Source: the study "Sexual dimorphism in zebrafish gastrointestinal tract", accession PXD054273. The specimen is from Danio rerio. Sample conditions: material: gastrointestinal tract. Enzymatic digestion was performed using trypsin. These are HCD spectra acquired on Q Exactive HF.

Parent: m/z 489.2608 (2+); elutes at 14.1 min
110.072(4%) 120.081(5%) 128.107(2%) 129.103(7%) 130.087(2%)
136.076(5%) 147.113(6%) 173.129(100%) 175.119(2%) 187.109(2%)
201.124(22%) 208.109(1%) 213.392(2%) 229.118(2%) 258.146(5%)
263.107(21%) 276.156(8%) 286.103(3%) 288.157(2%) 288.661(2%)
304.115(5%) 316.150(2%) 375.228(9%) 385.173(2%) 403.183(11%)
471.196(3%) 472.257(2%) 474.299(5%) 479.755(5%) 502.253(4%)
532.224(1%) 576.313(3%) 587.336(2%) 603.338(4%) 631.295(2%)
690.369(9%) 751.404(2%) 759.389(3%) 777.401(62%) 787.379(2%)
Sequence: SLSSEVVEK
Estimated confidence: confident, 99%
Modifications: none
Chemical formula: C41H72N10O17
Error: -0.7 ppm
Cleavages seen: 7 of 8
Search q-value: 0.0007
Precursor neutral mass: 976.507 Da
Ion assignments:
y1-H2O: 129.103
y1-NH3: 130.087
y1: 147.113
a2: 173.129
b2: 201.124
internal EV: 229.118
y2-H2O: 258.146
y2: 276.156
internal SSE-H2O: 286.103
b3: 288.157
internal SSE: 304.115
internal SEV: 316.150
y3: 375.228
internal SSEV: 403.183
y4: 474.299
y5: 603.338
y6: 690.369
y7-H2O: 759.389
y7: 777.401